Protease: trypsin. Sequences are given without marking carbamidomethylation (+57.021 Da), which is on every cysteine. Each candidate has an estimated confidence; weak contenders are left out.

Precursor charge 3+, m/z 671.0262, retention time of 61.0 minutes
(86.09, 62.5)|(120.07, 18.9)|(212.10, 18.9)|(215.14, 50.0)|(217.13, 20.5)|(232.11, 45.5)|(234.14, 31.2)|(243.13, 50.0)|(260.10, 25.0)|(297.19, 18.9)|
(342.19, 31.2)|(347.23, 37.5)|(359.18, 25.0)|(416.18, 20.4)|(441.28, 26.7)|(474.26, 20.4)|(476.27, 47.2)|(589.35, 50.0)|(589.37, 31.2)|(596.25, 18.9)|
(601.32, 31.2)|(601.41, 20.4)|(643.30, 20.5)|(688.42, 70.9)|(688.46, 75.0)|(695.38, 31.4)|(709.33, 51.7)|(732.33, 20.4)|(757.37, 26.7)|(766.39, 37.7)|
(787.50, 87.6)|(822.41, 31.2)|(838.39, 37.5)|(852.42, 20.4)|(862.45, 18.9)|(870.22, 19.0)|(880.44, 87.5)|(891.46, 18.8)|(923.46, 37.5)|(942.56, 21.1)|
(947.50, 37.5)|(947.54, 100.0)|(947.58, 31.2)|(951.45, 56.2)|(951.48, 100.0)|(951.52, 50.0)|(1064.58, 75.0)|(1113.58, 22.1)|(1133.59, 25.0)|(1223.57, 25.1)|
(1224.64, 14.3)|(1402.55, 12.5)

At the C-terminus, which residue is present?
Residue: lysine (K).

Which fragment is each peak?
y(2): 234.14
y(3): 347.23
y(4): 476.27
y(5): 589.35
y(6): 688.42
y(7): 787.50
y(8): 947.54
y(8)^2+: 474.26
b(2): 243.13
b(9): 951.45
b(16)-H2O^2+: 880.44
a(2): 215.14

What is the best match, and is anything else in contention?
LEISHDANALCVVIEISK - high

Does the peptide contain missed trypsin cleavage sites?
No missed sites.

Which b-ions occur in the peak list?
b2 and b9.

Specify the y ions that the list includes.
y2, y3, y4, y5, y6, y7 and y8.

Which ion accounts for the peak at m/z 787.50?
Peak at m/z 787.50, assigned y(7): the last 7 residues (VVIEISK), charge 1+.